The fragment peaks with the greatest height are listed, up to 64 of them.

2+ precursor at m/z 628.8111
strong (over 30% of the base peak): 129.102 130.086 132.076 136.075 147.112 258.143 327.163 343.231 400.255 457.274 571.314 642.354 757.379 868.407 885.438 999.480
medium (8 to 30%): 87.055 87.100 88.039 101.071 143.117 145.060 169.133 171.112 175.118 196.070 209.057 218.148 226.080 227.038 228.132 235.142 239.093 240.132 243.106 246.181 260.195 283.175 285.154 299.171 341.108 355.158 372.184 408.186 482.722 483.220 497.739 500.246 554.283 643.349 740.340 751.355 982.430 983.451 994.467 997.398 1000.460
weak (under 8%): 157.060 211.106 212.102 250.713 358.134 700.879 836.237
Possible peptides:
1. SGLNQDANGGPVK | 99%
PTMs: none
Error: -6.4 ppm
Explained intensity: 66%
Backbone bonds with an ion: 11 of 12
Species: Nitrospira moscoviensis
Fragment ions: imm. N = 87.055; imm. D = 88.039; imm. Q = 101.071; y1-18 = 129.102; y1-17 = 130.086; internal-GL-28 = 143.117; b2 = 145.060; y1 = 147.112; internal-GL = 171.112; internal-GGP = 212.102; internal-LN = 228.132; b3-18 = 240.132; internal-NQ = 243.106; y2 = 246.181; b3 = 258.143; internal-GLN = 285.154; y3 = 343.231; b4-17 = 355.158; internal-NQD = 358.134; b4 = 372.184; y4 = 400.255; y5 = 457.274; b5-17 = 483.220; b5 = 500.246; y6-17 = 554.283; y6 = 571.314; y7 = 642.354; y8 = 757.379; y9-17 = 868.407; y9 = 885.438; y10 = 999.480

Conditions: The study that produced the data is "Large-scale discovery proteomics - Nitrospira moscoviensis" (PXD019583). This one is from Nitrospira moscoviensis. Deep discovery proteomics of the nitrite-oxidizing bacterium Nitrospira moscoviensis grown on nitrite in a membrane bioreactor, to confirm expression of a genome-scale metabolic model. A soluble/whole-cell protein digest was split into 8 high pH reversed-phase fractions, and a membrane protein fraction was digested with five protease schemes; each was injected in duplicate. Conditions of this sample: run type: fraction series; strain: M-1; genome: NZ_CP011801.1; material: cells; medium: NOB mineral salts medium with nitrite; setting: membrane bioreactor, steady state; extract: soluble protein fraction, high pH reversed-phase fractionated; fraction: high pH fraction 1. The enzyme used for digestion was trypsin. Spectra were acquired on Q Exactive.